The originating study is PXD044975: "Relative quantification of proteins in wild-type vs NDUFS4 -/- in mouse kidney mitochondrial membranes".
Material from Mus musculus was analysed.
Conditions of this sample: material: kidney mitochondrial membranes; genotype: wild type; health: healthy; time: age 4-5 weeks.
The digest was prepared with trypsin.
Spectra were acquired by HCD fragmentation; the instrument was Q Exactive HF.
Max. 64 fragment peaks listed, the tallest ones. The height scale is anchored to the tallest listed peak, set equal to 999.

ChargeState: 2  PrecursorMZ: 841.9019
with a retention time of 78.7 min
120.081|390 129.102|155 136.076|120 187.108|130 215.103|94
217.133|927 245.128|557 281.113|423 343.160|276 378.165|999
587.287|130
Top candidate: DVQMLDVYDLIPFD
Posterior probability: 90%
Molecular formula: C77H115N15O25S
Monoisotopic mass: 1681.7909 Da
Mass error: -1.0 ppm
Intensity explained: 96%
Bonds covered: 5 of 13
Order not fixed by the main ion series: D1-V2, M4-L5, D6-I11, F13-D14
Annotated peaks: 120.081 imm F; 136.076 imm Y; 187.108 a2; 215.103 b2; 217.133 PF-CO internal; 245.128 PF internal; 281.113 y2; 343.160 b3; 378.165 y3; 587.287 b5